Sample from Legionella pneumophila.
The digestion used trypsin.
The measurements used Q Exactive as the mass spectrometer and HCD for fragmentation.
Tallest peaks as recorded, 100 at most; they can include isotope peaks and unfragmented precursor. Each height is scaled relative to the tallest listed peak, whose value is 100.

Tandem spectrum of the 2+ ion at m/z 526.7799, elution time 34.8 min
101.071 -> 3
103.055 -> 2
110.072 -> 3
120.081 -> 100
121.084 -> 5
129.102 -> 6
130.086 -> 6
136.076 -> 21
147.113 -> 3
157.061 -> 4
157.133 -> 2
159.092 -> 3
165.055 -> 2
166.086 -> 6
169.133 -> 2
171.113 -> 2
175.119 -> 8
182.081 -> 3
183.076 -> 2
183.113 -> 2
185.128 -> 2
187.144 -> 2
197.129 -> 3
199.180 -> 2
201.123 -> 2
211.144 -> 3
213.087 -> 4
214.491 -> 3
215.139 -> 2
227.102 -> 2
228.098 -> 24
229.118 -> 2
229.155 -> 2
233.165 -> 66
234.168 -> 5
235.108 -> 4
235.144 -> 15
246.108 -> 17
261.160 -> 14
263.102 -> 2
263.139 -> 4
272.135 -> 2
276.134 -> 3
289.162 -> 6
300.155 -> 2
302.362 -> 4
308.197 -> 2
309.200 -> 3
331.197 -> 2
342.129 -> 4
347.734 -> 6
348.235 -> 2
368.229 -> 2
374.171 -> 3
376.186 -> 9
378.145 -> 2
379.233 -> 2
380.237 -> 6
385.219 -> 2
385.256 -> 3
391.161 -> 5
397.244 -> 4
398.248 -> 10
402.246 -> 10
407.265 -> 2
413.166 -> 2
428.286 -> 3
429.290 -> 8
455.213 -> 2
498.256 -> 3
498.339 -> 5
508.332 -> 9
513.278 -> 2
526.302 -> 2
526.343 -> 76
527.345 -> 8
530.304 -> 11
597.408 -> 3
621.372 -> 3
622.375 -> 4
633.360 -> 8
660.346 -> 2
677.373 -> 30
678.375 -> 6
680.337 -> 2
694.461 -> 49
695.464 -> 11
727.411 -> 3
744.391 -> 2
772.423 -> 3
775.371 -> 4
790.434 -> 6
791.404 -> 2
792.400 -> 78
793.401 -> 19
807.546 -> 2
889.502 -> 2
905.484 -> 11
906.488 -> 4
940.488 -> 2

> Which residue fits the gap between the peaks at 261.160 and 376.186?
The gap equals 115.026 and corresponds to aspartate (D), which has a residue mass of 115.027.

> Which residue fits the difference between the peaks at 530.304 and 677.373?
For a gap of 147.069, the match is phenylalanine (F), with residue mass 147.068.

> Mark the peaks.
175.119 y1 +R, 289.162 y2 +N, 402.246 y3 +I, 530.304 y4 +Q, 677.373 y5 +F, 792.400 y6 +D, 905.484 y7 +L, 261.160 b2 +FL, 376.186 b3 +D, 272.135 y2-NH3, 385.219 y3-NH3, 513.278 y4-NH3, 660.346 y5-NH3, 775.371 y6-NH3, 233.165 a2, 201.123 internal LD-CO, 229.118 internal LD, 235.108 internal DF-CO, 263.102 internal DF, 276.134 internal FQ, 391.161 internal DFQ, 101.071 immonium Q, 120.081 immonium F, 121.084 immonium F M+1, 234.168 a2 M+1, 678.375 y5 M+1, 793.401 y6 M+1, 906.488 y7 M+1

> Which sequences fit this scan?
- FLDFQINR: 0.99

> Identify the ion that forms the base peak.
At m/z 120.081: immonium F, corresponding to the immonium ion of phenylalanine.

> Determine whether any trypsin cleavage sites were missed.
None.

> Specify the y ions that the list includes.
y1, y2, y3, y4, y5, y6 and y7.

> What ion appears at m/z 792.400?
Peak at m/z 792.400, assigned y6: the last 6 residues (DFQINR), charge 1+.